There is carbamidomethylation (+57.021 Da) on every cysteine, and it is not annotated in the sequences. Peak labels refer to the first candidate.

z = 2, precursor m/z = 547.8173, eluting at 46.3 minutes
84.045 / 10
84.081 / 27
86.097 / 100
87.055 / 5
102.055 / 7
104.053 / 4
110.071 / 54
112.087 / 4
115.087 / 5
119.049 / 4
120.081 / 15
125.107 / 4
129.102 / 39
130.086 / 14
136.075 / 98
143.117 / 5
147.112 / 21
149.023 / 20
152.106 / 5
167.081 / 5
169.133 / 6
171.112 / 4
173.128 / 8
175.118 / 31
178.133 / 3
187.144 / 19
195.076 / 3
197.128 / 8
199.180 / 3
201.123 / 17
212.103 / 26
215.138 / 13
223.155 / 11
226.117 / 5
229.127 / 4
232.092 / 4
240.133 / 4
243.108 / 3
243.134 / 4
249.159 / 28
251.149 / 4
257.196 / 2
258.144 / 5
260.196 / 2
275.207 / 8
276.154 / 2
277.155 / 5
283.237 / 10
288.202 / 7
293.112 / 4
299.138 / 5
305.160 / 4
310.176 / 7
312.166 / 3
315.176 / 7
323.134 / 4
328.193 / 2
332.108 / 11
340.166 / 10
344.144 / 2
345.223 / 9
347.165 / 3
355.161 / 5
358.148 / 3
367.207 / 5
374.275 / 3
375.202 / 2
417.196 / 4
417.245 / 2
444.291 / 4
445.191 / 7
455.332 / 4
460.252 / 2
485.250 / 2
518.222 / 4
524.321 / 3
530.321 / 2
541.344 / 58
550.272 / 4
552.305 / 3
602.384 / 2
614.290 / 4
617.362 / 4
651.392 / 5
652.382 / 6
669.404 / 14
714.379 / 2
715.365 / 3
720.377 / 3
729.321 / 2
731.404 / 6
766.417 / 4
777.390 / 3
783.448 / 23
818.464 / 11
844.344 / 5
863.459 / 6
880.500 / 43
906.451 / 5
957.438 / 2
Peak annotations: 84.045 imm Q-NH3; 86.097 imm L/I; 87.055 imm N; 112.087 imm R-NH3; 175.118 y1; 187.144 a2; 197.128 b2-H2O; 215.138 b2; 288.202 y2; 328.193 y3-NH3; 345.223 y3; 444.291 y4; 524.321 y5-NH3; 541.344 y5; 652.382 y6-NH3; 669.404 y6; 766.417 y7-NH3; 783.448 y7; 880.500 y8
Possible sequences:
1. LTPNQPVGLR, 99%
Modifications: none
Elemental formula: C48H83N15O14
Calculated monoisotopic mass: 1093.6244 Da
Precursor mass error: -4.0 ppm
Intensity explained: 35%
Backbone bonds with an ion: 8 of 9
Measured neutral mass: 1093.620 Da

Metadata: Origin (species): Schistosoma mansoni. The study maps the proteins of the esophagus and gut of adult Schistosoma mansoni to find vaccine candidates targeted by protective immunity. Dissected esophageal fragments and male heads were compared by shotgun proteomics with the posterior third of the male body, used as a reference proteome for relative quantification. The sample: material: male head; time: adult, 45 days after mouse infection; sex: male. The proteins underwent trypsin digestion.